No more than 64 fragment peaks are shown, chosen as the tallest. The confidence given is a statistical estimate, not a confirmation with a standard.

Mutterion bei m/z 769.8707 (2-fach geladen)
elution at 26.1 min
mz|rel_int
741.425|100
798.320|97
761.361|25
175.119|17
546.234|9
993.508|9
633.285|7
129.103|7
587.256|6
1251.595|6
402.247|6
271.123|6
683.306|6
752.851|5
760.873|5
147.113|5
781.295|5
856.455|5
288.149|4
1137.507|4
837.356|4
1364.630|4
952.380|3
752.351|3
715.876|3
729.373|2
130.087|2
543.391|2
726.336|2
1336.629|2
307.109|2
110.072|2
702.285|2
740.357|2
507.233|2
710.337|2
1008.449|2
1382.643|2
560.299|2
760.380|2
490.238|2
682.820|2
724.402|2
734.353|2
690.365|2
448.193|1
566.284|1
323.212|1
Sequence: MREEHDPIEQVR, 0.99
Formula: C63H103N21O22S | Mass error: -2.5 ppm | Explained intensity: 82% | Backbone bonds with an ion: 9 of 11 | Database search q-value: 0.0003 | Neutral mass: 1537.727 Da | Order not shown by the fragments: M1-R2
Ion assignments: 110.072 = Imm-H; 175.119 = y1; 271.123 = b2-NH3; 288.149 = b2; 402.247 = y3; 448.193 = b7++; 546.234 = b4; 633.285 = b10++; 682.820 = b11++; 724.402 = y6-NH3; 741.425 = y6; 760.873 = precursor-H2O++; 761.361 = precursor-NH3++; 781.295 = b6-NH3; 798.320 = b6; 856.455 = y7; 993.508 = y8; 1008.449 = b8; 1137.507 = b9; 1251.595 = y10; 1336.629 = a11; 1364.630 = b11

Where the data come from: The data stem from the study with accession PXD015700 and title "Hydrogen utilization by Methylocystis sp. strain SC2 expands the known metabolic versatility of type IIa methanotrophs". The sample was taken from Methylocystis hydrogenophila. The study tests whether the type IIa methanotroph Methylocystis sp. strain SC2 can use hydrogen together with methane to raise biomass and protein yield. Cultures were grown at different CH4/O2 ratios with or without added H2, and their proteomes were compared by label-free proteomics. Sample conditions: strain: SC2; material: cells. Digestion was done with trypsin. Acquisition instrument: Q Exactive.